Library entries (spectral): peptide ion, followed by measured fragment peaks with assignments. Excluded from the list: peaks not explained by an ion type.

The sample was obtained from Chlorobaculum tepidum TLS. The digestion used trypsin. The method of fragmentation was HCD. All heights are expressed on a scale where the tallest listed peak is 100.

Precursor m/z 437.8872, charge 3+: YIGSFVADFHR
645.310 : 100 y5,
249.159 : 77 a2,
459.246 : 59 y3,
744.378 : 48 y6,
274.118 : 40 internal GSF-H2O,
574.273 : 37 y4,
219.149 : 25 internal FV-CO,
207.112 : 18 internal SF-CO,
312.178 : 13 y2,
235.107 : 11 internal SF,
1035.501 : 10 y9,
891.447 : 9 y7,
292.129 : 9 internal GSF,
285.134 : 8 internal FH,
295.152 : 6 y2-NH3,
323.159 : 5 y5++,
277.154 : 4 b2,
471.198 : 3 internal ADFH,
978.479 : 3 y8,
247.143 : 3 internal FV,
187.071 : 3 internal AD,
257.140 : 2 internal FH-CO
Match confidence: secure

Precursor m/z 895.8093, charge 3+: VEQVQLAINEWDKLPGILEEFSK
1019.539 : 100 y9,
357.177 : 46 b3,
201.123 : 31 a2,
229.118 : 27 b2,
339.165 : 21 b3-H2O,
228.134 : 20 internal QV,
752.382 : 16 y6,
1132.621 : 15 y10,
234.144 : 15 y2,
240.097 : 14 internal EQ-H2O,
200.139 : 13 internal QV-CO,
258.108 : 13 internal EQ,
381.213 : 13 y3,
244.092 : 11 internal NE,
1260.721 : 10 y11,
268.165 : 10 internal LPG,
510.257 : 10 y4,
1001.528 : 9 y9-H2O,
313.187 : 9 internal QLA,
922.487 : 9 y8,
242.149 : 8 internal QL,
639.296 : 8 y5,
1375.747 : 7 y12,
356.193 : 7 internal QVQ,
1562.840 : 7 y13 isotope,
381.249 : 7 internal LPGI,
185.128 : 7 internal LA,
995.020 : 6 y17++,
412.255 : 6 internal VQLA,
299.170 : 6 internal AIN,
545.198 : 5 internal NEWD,
1561.827 : 5 y13,
244.129 : 5 internal DK,
510.290 : 5 internal PGILE,
214.154 : 5 internal QL-CO,
430.172 : 5 internal NEW,
428.214 : 5 internal AINE,
456.245 : 5 b4,
341.218 : 5 internal VQL,
243.133 : 5 internal LE,
865.470 : 4 y7,
211.107 : 4 b2-H2O,
430.208 : 4 internal WDK
Match confidence: secure

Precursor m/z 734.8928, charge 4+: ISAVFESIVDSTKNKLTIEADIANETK
254.150 : 100 b3-H2O,
201.123 : 88 b2,
183.113 : 86 b2-H2O,
990.474 : 82 y9,
277.118 : 78 internal FE,
1204.605 : 67 y11,
1045.550 : 54 y19++,
861.431 : 51 y8,
258.145 : 46 internal SAV,
1145.602 : 45 y21++,
856.113 : 43 y23+++,
219.149 : 40 internal VF-CO,
562.282 : 38 y5,
249.123 : 37 internal FE-CO,
1283.669 : 36 y23++,
938.499 : 34 y17++,
790.396 : 33 y7,
996.015 : 32 y18++,
675.364 : 31 y6,
364.150 : 31 internal FES,
1103.548 : 31 y10,
1317.688 : 30 y12,
346.139 : 27 internal FES-H2O,
272.160 : 27 b3,
197.129 : 25 internal LT-H2O,
248.161 : 25 y2,
215.138 : 25 internal LT,
244.165 : 24 a3,
1201.127 : 24 y22-H2O++,
343.234 : 23 internal KLT,
1210.139 : 23 y22++,
229.119 : 23 internal DI,
243.133 : 21 internal IE,
187.144 : 21 internal LT-CO,
247.143 : 20 internal VF,
716.362 : 20 b7-H2O,
186.087 : 20 internal AN,
230.149 : 19 y2-H2O
Match confidence: secure

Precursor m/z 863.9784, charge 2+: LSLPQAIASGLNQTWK
297.156 : 100 internal PQA,
1004.516 : 87 y9,
933.480 : 47 y8,
1189.634 : 46 y11 isotope,
1188.634 : 43 y11,
1117.599 : 39 y10,
846.447 : 35 y7,
410.240 : 28 internal LPQA,
201.123 : 18 b2,
562.300 : 16 y4,
333.196 : 15 y2,
296.197 : 15 b3-H2O,
676.341 : 15 y5
Match confidence: secure